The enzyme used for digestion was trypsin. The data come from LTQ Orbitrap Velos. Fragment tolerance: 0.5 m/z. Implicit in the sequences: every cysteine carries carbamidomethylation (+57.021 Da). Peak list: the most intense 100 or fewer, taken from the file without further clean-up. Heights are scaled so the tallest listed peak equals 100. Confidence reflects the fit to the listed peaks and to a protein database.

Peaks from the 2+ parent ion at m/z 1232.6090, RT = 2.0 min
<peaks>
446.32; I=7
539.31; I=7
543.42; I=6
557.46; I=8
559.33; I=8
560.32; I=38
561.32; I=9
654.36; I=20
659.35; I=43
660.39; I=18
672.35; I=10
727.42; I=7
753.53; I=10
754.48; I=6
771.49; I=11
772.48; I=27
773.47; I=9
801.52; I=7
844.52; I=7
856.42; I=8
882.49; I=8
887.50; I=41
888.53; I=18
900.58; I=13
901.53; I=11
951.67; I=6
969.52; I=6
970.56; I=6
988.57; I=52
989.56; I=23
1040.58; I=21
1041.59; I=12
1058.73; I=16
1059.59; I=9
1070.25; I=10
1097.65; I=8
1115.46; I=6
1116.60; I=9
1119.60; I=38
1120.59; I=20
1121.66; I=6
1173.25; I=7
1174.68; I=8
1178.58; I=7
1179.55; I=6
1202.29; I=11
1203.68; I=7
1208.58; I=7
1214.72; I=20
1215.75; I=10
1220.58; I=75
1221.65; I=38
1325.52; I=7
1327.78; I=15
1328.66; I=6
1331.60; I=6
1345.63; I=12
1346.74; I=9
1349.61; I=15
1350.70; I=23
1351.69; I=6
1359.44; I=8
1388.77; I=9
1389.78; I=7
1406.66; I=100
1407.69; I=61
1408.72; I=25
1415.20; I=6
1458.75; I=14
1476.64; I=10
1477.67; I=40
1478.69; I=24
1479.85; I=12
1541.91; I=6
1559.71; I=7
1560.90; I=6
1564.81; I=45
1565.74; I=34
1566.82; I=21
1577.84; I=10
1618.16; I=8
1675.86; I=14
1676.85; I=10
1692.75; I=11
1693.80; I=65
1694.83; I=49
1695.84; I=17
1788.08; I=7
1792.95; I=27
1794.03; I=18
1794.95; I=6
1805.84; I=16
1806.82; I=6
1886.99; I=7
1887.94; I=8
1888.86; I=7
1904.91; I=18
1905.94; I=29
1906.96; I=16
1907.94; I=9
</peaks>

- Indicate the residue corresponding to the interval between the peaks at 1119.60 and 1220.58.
  Between the peaks lies a gap of 100.98, matching threonine (T), for which the residue mass is 101.05.

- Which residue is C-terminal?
  R (arginine).

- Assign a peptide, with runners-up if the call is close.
  #1 VDTGSVLVESAGETMTDIVNAVTR - 0.99

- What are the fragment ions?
  y13 1406.66
y11 1220.58
y16 1693.80
y13+i 1407.69
y9 988.57
y16+i 1694.83
y15 1564.81
y6 659.35
y8 887.50
y14 1477.67
y5 560.32
y11+i 1221.65
y10 1119.60
y15+i 1565.74
y18 1905.94
y7 772.48
y17 1792.95
y14+i 1478.69
y9+i 989.56
b11-H2O 1040.58
b7-H2O 654.36
y10+i 1120.59
y17+i 1794.03
b19 1904.91
y6+i 660.39
y8+i 888.53
b18 1805.84
y18+i 1906.96
y12 1349.61
b15-H2O 1458.75
b9 900.58
b14 1345.63
b11-H2O+i 1041.59
b17 1692.75
b8 771.49
b15 1476.64
b8-H2O 753.53
b7 672.35
b16 1577.84
y22-H2O²⁺ 1116.60
y7+i 773.47
y13-H2O 1388.77
b14+i 1346.74
y5+i 561.32
b12-H2O 1097.65
b9-H2O 882.49
b6 559.33
b16-H2O 1559.71
b19-H2O 1886.99
y13-H2O+i 1389.78
y4 446.32
y11-NH3 1203.68
y9-H2O 970.56
y12-H2O 1331.60
b18+i 1806.82
b12 1115.46
b10-H2O 969.52
b16-H2O+i 1560.90
y5-NH3 543.42

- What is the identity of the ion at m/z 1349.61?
  The peak at m/z 1349.61 is assigned to y12, which represents the last 12 residues (ETMTDIVNAVTR), charge 1+.

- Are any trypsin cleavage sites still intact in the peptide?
  Count: 0.

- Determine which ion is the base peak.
  That peak, m/z 1406.66, is y13: the last 13 residues (GETMTDIVNAVTR), charge 1+.

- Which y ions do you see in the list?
  y4, y5, y6, y7, y8, y9, y10, y11, y12, y13, y14, y15, y16, y17 and y18.